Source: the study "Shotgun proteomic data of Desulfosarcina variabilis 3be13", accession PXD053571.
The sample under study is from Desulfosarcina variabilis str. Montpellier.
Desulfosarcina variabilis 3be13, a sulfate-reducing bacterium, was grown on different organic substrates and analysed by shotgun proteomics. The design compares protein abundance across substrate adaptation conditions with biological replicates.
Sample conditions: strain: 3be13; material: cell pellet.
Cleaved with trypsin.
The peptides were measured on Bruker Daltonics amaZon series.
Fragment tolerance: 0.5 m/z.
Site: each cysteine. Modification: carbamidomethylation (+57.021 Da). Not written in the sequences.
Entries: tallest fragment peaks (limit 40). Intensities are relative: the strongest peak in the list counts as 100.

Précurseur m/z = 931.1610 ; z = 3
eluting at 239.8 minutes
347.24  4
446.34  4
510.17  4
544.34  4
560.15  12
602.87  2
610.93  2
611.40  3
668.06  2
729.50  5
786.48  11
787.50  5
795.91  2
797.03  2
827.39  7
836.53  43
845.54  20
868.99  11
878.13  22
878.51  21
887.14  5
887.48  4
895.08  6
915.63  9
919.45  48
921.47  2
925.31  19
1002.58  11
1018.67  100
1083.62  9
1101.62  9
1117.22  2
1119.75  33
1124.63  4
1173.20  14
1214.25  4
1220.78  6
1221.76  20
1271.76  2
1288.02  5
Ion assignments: y3 +EAK = 347.24, y4 +V = 446.34, y8 = 921.47, y9 +P = 1018.67, y10 +T = 1119.75, y11 +T = 1220.78, y11++ = 610.93, y15++ = 795.91, y16++ +V = 845.54, y17++ +V = 895.08, y24++ = 1288.02, b5 = 544.34, b8 +EEL = 915.63, b9 +S = 1002.58, b10 +V = 1101.62, b12 +VA = 1271.76, b14++ +DA = 729.50, b16++ +IT = 836.53, b17++ +T = 887.14, b22++ = 1173.20, b10-H2O = 1083.62, b17-H2O++ = 878.13, prec-H2O+++ = 925.31
Plausible peptides:
1) TDITLEELSVVADAITTPYQAIVEAK via the M+1 peak (90%)
Elemental formula: C124H204N28O44 | Intensity explained: 67% | Bond coverage: 14 of 25 | Source protein: Dehydrogenase (DSCO28_32420, A0A5K7ZN07) | Position in protein: 147-172 | Stretches of unproven order: T1-D2, I3-L5, E6-L8, D13-A14, Y19-I22, E24-K26